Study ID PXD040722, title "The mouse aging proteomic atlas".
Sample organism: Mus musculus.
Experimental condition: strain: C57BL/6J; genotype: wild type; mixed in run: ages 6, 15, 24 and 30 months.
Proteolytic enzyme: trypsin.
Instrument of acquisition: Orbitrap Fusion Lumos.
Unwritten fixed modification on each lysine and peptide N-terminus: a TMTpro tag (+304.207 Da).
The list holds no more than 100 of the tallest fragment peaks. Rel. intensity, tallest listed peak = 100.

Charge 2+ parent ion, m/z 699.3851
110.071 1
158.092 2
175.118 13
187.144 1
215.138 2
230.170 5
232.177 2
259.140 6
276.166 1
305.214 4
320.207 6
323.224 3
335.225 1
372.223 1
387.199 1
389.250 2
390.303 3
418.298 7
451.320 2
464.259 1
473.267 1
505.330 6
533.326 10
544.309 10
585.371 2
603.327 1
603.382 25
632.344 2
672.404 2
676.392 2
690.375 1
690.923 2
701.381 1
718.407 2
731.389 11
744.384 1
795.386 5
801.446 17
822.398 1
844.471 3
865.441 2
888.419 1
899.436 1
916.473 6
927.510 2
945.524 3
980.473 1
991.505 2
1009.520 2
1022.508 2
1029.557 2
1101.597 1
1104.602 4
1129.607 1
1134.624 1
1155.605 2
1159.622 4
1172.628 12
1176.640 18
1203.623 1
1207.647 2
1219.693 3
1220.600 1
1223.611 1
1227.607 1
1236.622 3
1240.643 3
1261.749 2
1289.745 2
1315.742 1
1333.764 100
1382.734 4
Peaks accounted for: 158.092 -> y1-17, 175.118 -> y1, 259.140 -> y2-17, 276.166 -> y2, 305.214 -> intact tag, 372.223 -> y3-17, 389.250 -> y3, 390.303 -> a1, 418.298 -> b1, 473.267 -> y4-17, 505.330 -> a2, 533.326 -> b2, 585.371 -> y5-18, 603.382 -> y5, 690.375 -> precursor-18^2+, 701.381 -> y6-17, 718.407 -> y6, 731.389 -> b4-64, 795.386 -> b4, 801.446 -> y7-64, 844.471 -> b5-64, 865.441 -> y7, 916.473 -> y8-64, 945.524 -> b6-64, 980.473 -> y8, 991.505 -> b6-18, 1009.520 -> b6, 1104.602 -> b7-18
Candidate sequences:
1) LDM[+15.9949]DLTLTR: secure
Mods: oxidation on M3
Precursor mass error: -0.0 ppm
Intensity explained: 39%
From protein: Reticulon-2 (Rtn2, O70622)
Position in protein: 344-352
Protein's organism: Mus musculus
Cleavage: one end was not made by the enzyme